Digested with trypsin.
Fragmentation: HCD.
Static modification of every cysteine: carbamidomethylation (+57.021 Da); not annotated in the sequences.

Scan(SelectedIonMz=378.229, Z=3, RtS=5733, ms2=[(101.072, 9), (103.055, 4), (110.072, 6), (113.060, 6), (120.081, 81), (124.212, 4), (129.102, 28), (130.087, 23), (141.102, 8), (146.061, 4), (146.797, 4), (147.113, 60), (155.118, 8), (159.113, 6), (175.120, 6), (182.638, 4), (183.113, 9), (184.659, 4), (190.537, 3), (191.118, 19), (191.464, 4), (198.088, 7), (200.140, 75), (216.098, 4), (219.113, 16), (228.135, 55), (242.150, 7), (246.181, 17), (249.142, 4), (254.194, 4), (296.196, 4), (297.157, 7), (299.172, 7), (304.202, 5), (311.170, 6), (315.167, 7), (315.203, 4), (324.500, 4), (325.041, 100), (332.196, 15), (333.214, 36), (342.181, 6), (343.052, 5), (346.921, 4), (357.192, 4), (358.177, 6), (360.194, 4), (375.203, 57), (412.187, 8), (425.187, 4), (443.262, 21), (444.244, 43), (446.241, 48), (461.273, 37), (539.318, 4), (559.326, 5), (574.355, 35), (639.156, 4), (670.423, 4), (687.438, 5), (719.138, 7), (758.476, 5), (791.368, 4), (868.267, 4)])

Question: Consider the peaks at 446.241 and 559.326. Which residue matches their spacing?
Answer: Peak-to-peak difference 113.085; matches leucine or isoleucine (L/I), residue mass 113.084.

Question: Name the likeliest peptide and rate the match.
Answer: NIFAILQSVK, 99%

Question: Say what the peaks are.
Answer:
101.072: imm Q
120.081: imm F
129.102: y1-H2O
130.087: y1-NH3
147.113: y1
191.118: FA-CO internal
198.088: QS-H2O internal
200.140: a2
216.098: QS internal
219.113: FA internal
228.135: b2
242.150: LQ internal
246.181: y2
297.157: QSV-H2O internal
315.167: QSV internal
315.203: y3-H2O
332.196: IFA internal
333.214: y3
357.192: b3-H2O
358.177: b3-NH3
375.203: b3
443.262: y4-H2O
444.244: y4-NH3
446.241: b4
461.273: y4
559.326: b5
574.355: y5
687.438: y6
758.476: y7

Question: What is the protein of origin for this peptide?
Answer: Parafibromin (CDC73, Q6P1J9), residues 248 to 257.

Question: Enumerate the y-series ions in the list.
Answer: y1, y2, y3, y4, y5, y6 and y7.

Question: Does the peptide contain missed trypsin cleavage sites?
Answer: There are none.

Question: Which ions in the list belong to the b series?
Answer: b2, b3, b4 and b5.